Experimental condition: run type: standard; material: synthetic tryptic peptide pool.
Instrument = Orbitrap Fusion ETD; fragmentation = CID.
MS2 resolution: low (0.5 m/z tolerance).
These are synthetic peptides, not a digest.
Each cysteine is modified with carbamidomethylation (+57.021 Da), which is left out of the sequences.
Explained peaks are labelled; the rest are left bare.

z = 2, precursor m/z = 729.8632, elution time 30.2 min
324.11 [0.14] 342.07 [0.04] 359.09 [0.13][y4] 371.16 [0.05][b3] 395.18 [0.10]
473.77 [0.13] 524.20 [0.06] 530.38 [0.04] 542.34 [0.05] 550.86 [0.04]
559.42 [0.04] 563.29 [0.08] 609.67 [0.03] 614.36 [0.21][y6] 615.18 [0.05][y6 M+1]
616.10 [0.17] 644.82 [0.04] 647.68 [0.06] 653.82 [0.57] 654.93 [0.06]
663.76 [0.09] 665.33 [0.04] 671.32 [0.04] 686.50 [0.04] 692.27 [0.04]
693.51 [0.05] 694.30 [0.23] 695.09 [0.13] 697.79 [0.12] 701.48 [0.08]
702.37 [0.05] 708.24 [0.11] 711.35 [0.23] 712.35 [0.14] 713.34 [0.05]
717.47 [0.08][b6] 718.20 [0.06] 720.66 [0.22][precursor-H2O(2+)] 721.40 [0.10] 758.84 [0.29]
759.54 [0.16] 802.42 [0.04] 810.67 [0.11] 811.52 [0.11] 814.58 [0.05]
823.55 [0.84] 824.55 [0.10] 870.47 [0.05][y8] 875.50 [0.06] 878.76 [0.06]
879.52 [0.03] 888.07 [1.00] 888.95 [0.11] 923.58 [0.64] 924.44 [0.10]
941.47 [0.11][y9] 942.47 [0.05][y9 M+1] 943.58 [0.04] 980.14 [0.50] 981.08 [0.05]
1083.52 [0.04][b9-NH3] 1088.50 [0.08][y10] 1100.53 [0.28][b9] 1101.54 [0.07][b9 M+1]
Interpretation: CPLFAQQRVPEGG - 99%
Modified residues: only the fixed ones
Precursor error: +2.3 ppm
Measured neutral mass: 1457.712 Da
Residues the ladder does not order: C1-L3, R8-V9, P10-G13